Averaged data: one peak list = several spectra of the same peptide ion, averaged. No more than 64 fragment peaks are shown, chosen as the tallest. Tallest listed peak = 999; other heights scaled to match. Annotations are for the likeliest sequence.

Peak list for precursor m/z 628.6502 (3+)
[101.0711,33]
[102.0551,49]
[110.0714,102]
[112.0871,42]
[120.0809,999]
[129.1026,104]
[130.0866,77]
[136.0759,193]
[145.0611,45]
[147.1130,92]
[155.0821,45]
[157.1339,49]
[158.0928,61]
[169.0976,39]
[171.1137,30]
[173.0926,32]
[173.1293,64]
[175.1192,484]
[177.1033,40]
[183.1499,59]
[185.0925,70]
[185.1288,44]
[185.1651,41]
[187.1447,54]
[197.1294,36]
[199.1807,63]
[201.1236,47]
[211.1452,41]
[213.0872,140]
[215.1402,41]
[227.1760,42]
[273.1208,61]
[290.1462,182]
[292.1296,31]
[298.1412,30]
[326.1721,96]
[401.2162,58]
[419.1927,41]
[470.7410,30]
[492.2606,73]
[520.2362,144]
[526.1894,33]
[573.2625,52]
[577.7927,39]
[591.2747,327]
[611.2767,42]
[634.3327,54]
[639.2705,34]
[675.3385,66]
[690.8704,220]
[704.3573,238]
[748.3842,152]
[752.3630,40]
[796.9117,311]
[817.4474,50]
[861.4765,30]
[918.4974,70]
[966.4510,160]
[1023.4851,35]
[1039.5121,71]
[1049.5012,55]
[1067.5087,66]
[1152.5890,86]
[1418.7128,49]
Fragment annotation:
y1 +R: 175.1192
y2 +D: 290.1462
y3 +E: 419.1927
y4 +T: 520.2362
y5 +A: 591.2747
y6 +L: 704.3573
y7 +L: 817.4474
y8 +T: 918.4974
y10 2+ +VD[Cation:Na]: 577.7927
y11 2+ +L: 634.3327
y12 2+ +L: 690.8704
y13 2+ +D: 748.3842
y14 2+ +P: 796.9117
b2 +SG: 145.0611
b3 +F: 292.1296
b9: 966.4510
b10 +T: 1067.5087
y1-NH3: 158.0928
y2-NH3: 273.1208
y5-H2O: 573.2625
b10-H2O: 1049.5012
a10: 1039.5121
int AT-H2O: 155.0821
int LA-CO: 157.1339
int AT: 173.0926
int PD-CO: 185.0925
int LA: 185.1288
int TL-CO: 187.1447
int TL-H2O: 197.1294
int LL-CO: 199.1807
int PD: 213.0872
int TL: 215.1402
int LL: 227.1760
int PDL: 326.1721
int PDLLVD[Cation:Na]: 675.3385
imm(E): 102.0551
imm(R-NH3): 112.0871
imm(F): 120.0809
Top candidate: SGFPDLLVDTLLATEDR with a sodium ion in place of a proton (+21.982 Da) (unlocalised) (confident)
Source protein: Penicillin-binding protein 1B (mrcB, P02919)
Position in protein: 219-235

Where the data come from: The analysed material came from Escherichia coli. Fragmentation mode: HCD.